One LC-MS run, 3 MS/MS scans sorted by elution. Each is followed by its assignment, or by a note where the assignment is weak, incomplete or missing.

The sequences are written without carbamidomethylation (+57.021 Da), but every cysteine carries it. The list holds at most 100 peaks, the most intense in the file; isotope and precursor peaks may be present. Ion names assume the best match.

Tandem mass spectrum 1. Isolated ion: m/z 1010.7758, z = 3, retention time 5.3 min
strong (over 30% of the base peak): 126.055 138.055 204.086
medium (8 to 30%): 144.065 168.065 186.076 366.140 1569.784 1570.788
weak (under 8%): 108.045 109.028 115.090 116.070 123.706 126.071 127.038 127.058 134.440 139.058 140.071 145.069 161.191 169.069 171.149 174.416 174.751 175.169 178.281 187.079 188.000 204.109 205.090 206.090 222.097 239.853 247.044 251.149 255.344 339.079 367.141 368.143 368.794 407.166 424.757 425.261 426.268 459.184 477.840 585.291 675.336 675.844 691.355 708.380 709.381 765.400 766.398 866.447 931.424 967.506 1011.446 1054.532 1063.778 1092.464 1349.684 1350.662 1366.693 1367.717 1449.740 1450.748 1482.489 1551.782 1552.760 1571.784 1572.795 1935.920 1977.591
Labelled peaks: no assignments
Sequences that fit: not identified

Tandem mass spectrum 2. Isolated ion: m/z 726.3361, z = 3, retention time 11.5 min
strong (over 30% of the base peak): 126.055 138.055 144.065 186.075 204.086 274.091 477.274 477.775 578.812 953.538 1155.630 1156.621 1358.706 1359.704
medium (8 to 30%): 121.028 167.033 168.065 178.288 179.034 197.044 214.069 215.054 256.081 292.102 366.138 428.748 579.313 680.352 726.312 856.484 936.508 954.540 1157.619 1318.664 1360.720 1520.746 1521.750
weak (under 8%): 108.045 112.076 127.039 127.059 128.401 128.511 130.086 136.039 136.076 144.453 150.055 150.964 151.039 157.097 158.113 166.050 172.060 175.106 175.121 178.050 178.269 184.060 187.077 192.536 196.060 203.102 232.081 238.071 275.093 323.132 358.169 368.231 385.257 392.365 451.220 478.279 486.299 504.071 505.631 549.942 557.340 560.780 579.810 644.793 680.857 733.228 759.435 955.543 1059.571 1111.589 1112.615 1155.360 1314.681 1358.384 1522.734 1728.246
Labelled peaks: 138.055 (oxonium HexNAc fragment), 144.065 (oxonium HexNAc fragment), 168.065 (oxonium HexNAc-2H2O), 175.106 (a2), 175.121 (y1), 186.075 (oxonium HexNAc-H2O), 187.077 (oxonium HexNAc-H2O iso1), 203.102 (b2), 204.086 (oxonium HexNAc), 274.091 (oxonium NeuAc-H2O), 275.093 (oxonium NeuAc-H2O iso1), 292.102 (oxonium NeuAc), 366.138 (oxonium HexHexNAc), 368.231 (y3-NH3), 385.257 (y3), 428.748 (y8++), 477.274 (y9++), 477.775 (y9++ iso1), 478.279 (y9++ iso2), 486.299 (y4), 557.340 (y5), 759.435 (y7), 856.484 (y8), 936.508 (y9-NH3), 953.538 (y9), 954.540 (y9 iso1), 955.543 (y9 iso2), 1155.630 (Y0), 1358.706 (Y1), 1359.704 (Y1 iso1)
Sequences that fit: {"TTPPTTATPIR with O-linked sugar of composition HexNAc2Hex2NeuAc1 (+1021.360 Da) (unlocalised)": "probable, 90%"}

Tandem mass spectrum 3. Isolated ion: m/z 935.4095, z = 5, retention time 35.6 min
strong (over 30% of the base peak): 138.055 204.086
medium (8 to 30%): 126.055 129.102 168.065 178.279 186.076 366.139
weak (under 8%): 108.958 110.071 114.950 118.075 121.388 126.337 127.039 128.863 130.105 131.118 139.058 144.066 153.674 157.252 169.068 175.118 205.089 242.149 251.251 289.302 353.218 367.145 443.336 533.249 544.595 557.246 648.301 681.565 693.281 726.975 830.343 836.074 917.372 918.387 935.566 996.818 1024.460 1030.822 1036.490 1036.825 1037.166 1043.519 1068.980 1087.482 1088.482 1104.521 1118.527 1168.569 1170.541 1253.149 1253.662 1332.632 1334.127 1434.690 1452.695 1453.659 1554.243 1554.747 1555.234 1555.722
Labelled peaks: 110.071 (imm(H)), 138.055 (oxonium HexNAc fragment), 139.058 (oxonium HexNAc fragment iso1), 144.066 (oxonium HexNAc fragment), 168.065 (oxonium HexNAc-2H2O), 169.068 (oxonium HexNAc-2H2O iso1), 175.118 (y1), 186.076 (oxonium HexNAc-H2O), 204.086 (oxonium HexNAc), 205.089 (oxonium HexNAc iso1), 242.149 (b2), 366.139 (oxonium HexHexNAc), 367.145 (oxonium HexHexNAc iso1), 533.249 (y4), 557.246 (b5), 648.301 (y11++), 693.281 (y5), 830.343 (y6), 917.372 (y7), 1036.490 (b9-NH3), 1087.482 (y9), 1088.482 (y9 iso1), 1168.569 (b10), 1452.695 (Y0++), 1554.243 (Y1++), 1554.747 (Y1++ iso1)
Sequences that fit: {"IQGEEIVFHDLNLTAHGISHCPTCR, glycosylated (about 1769 Da of glycan, composition uncertain)": "probable, 90%"}

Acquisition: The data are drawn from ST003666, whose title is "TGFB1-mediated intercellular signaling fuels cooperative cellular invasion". Species sampled: Homo sapiens. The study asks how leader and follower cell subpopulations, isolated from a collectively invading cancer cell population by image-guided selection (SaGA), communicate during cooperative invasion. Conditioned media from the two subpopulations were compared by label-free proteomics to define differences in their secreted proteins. The sample: material: conditioned medium; strain: leader subpopulation. The protease here was trypsin. The fragmentation method was HCD, and the measurements were made on Thermo Orbitrap Fusion Lumos Tribrid.